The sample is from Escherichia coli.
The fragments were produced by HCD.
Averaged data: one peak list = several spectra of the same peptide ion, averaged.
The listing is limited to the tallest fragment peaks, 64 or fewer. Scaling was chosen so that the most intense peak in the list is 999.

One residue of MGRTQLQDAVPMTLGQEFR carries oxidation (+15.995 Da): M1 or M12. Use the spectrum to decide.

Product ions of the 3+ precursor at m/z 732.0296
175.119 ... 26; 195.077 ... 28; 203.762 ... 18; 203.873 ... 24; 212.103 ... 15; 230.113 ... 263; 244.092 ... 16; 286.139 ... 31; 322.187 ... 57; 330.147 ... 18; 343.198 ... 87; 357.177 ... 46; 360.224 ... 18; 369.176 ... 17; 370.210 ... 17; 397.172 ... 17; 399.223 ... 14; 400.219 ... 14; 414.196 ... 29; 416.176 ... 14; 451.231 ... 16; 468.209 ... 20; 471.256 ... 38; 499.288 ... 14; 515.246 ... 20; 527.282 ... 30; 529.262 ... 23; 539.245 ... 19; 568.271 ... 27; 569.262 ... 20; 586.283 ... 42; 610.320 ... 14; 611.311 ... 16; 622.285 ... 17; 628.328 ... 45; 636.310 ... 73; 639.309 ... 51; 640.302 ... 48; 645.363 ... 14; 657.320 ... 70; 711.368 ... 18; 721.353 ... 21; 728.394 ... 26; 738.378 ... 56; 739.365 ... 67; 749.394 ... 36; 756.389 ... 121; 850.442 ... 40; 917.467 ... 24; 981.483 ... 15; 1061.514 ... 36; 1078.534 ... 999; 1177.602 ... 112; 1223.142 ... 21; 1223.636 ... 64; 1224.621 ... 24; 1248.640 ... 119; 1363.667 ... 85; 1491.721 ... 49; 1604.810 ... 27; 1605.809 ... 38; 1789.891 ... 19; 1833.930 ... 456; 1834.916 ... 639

The site turns out to be M1: M(ox)GRTQLQDAVPMTLGQEFR. Take y9 at 1078.534, y11 at 1248.640 and y16 at 1833.930: this evidence fits M1 and not M12.

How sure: 99%
Peaks accounted for: y1 (175.119), y2 (322.187), y3 (451.231), y5 (636.310), y6 (749.394), y7 (850.442), y8 (981.483), y9 (1078.534), y10 (1177.602), y11 (1248.640), y12 (1363.667), y13 (1491.721), y14 (1604.810), y16 (1833.930), y16²⁺ (917.467), y9-NH3 (1061.514), TQ-H2O internal (212.103), TQ internal (230.113), QD internal (244.092), DAV internal (286.139), PMT internal (330.147), TQL internal (343.198), LQD internal (357.177), QLQ internal (370.210), TLGQ internal (400.219), QDAV internal (414.196), TQLQ internal (471.256), y14 iso1 (1605.809), y16 iso1 (1834.916)